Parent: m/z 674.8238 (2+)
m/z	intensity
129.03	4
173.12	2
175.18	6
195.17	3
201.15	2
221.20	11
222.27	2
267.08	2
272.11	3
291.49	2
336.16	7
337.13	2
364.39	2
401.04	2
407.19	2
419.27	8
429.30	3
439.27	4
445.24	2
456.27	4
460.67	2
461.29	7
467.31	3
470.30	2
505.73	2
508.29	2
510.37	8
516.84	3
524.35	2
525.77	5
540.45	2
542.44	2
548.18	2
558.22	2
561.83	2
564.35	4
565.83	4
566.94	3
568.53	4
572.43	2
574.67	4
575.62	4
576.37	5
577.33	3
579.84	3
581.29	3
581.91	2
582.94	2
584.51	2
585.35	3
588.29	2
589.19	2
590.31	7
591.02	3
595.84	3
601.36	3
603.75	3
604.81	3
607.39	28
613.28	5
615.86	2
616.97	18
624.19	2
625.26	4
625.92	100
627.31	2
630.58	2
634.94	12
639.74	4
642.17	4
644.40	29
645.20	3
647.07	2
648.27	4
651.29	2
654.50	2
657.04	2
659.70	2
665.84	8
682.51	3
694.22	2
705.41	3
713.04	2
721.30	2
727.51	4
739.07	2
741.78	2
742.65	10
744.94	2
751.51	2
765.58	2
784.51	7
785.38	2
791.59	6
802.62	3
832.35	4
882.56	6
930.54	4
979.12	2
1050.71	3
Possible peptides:
- VTEHGT[Phospho]PKPFR 0.99
Formula: C57H90N17O19P | Monoisotopic mass: 1347.6337 Da | Mass error: -0.4 ppm | Bonds covered: 5 of 10
Peak labels:
173.12 → a2+
175.18 → y1+
419.27 → y3+
439.27 → a4+
467.31 → b4+
524.35 → b5+
607.39 → b6-H3PO4+
625.92 → precursor-H3PO4++
644.40 → y5+
645.20 → y5+ isotope
665.84 → precursor-H2O++
705.41 → b6+
727.51 → y6-H3PO4+
784.51 → y7-H3PO4+
785.38 → y7-H3PO4+ isotope
832.35 → b8-H3PO4+
882.56 → y7+
930.54 → b8+
1050.71 → y9-H3PO4+

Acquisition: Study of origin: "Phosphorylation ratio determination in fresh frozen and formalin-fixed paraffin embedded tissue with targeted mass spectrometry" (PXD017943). Sample species: Homo sapiens. Acquisition instrument: Orbitrap Fusion Lumos. The fragment scans are low resolution (about ±0.5 m/z).